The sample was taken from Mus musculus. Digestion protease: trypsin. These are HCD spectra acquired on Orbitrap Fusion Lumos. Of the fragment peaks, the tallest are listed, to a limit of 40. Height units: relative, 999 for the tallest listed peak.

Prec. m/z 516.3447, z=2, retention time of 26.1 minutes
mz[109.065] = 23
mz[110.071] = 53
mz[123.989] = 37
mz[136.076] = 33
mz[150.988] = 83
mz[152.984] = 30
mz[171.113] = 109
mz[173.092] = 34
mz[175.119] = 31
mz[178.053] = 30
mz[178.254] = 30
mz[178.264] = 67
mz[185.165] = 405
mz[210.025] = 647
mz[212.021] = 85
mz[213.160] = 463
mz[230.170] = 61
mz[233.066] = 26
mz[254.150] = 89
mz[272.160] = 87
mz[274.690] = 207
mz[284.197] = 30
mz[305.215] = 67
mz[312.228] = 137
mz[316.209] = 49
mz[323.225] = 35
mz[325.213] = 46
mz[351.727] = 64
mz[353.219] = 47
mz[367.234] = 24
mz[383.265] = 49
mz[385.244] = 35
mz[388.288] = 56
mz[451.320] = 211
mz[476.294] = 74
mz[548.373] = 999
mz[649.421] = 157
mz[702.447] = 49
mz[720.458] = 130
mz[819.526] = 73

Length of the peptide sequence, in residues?
Residue count: 7.

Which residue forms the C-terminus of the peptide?
K, lysine.

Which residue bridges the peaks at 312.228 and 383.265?
A residue mass of 71.037, that of alanine (A), matches the observed gap of 71.037.

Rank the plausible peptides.
VIVATPK(+304.21)
Match probability: 99%

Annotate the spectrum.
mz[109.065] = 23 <unassigned>
mz[110.071] = 53 <unassigned>
mz[123.989] = 37 <unassigned>
mz[136.076] = 33 <unassigned>
mz[150.988] = 83 <unassigned>
mz[152.984] = 30 <unassigned>
mz[171.113] = 109 <VA internal>
mz[173.092] = 34 <AT internal>
mz[175.119] = 31 <unassigned>
mz[178.053] = 30 <unassigned>
mz[178.254] = 30 <unassigned>
mz[178.264] = 67 <unassigned>
mz[185.165] = 405 <a2>
mz[210.025] = 647 <unassigned>
mz[212.021] = 85 <unassigned>
mz[213.160] = 463 <b2>
mz[230.170] = 61 <unassigned>
mz[233.066] = 26 <unassigned>
mz[254.150] = 89 <VAT-H2O internal>
mz[272.160] = 87 <VAT internal>
mz[274.690] = 207 <unassigned>
mz[284.197] = 30 <IVA internal>
mz[305.215] = 67 <whole tag>
mz[312.228] = 137 <b3>
mz[316.209] = 49 <unassigned>
mz[323.225] = 35 <unassigned>
mz[325.213] = 46 <unassigned>
mz[351.727] = 64 <y4-H2O++>
mz[353.219] = 47 <unassigned>
mz[367.234] = 24 <unassigned>
mz[383.265] = 49 <b4>
mz[385.244] = 35 <IVAT internal>
mz[388.288] = 56 <unassigned>
mz[451.320] = 211 <y1>
mz[476.294] = 74 <unassigned>
mz[548.373] = 999 <y2>
mz[649.421] = 157 <y3>
mz[702.447] = 49 <y4-H2O>
mz[720.458] = 130 <y4>
mz[819.526] = 73 <y5>

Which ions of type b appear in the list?
b2, b3 and b4.